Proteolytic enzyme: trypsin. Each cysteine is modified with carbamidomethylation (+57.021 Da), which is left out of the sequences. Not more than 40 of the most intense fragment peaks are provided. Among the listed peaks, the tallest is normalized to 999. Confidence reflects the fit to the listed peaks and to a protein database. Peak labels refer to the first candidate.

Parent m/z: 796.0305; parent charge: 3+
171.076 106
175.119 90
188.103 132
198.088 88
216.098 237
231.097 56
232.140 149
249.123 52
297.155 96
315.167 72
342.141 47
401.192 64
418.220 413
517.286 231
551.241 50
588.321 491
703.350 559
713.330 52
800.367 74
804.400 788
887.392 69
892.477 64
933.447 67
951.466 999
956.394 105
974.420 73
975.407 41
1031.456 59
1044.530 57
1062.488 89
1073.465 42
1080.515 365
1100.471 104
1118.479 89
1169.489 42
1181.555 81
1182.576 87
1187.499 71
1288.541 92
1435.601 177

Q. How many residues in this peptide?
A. Length: 22 residues.

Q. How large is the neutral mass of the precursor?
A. The expression (m/z − 1.00728) × 3 evaluates to 2385.070 Da.

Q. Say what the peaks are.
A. y1 +R at 175.119; y2 +G at 232.140; y3 +W at 418.220; y4 +V at 517.286; y5 +A at 588.321; y6 +D at 703.350; y7 +T at 804.400; y8 +F at 951.466; y9 +E at 1080.515; y10 +T at 1181.555; b2 +NT at 216.098; b3 +V at 315.167; b6 +FNH at 713.330; b7 +S at 800.367; b8 +S at 887.392; b9 +S at 974.420; b10 +G at 1031.456; b11 +S at 1118.479; b14 +STE at 1435.601; y3-NH3 at 401.192; y8-H2O at 933.447; y9-H2O at 1062.488; b2-H2O at 198.088; b3-H2O at 297.155; b11-H2O at 1100.471; b11-NH3(2+) at 551.241; b12-H2O at 1187.499; b13-H2O at 1288.541; a2 at 188.103; int(TE) at 231.097; int(FT) at 249.123

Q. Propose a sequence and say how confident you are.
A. NTVFNHSSSGSSTEFTDAVWGR [0.99]

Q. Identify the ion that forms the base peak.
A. The peak at m/z 951.466 is assigned to y8, which represents the last 8 residues (FTDAVWGR), charge 1+.

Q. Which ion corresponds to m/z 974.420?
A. You are looking at b9 at m/z 974.420, which corresponds to the first 9 residues (NTVFNHSSS), charge 1+.

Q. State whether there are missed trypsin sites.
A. Count: 0.

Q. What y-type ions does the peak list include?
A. y1, y2, y3, y4, y5, y6, y7, y8, y9 and y10.